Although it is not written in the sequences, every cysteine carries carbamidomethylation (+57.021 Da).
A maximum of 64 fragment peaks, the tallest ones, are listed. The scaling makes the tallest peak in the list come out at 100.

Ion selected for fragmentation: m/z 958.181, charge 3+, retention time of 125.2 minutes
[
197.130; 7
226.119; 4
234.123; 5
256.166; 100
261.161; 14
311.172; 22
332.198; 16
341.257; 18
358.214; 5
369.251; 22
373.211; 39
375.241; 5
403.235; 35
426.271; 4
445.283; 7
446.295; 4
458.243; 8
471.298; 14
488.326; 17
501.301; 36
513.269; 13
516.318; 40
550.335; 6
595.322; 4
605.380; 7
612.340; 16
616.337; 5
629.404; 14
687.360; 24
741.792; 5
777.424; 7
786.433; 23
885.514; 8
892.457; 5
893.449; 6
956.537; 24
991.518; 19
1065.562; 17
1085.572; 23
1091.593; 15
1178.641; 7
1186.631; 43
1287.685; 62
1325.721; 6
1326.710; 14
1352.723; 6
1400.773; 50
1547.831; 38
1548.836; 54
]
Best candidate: LVTHVGETIDIFPVNFVVDGDGILFR
Confidence: 0.90
Modifications: none
Explained intensity: 18%
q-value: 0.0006
Measured neutral mass: 2871.521 Da
Marked peaks: b_5 at 550.335; y_5 at 605.380; y_7 at 777.424; y_8 at 892.457; y_9 at 991.518; b_10 at 1065.562; b_11 at 1178.641; b_12 at 1325.721; y_14 at 1547.831; y_14 13C at 1548.836

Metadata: This one is from Microbacterium sp. Conditions of this sample: strain: HG3. Protease: trypsin. Tandem mass spectra were obtained on Q Exactive HF.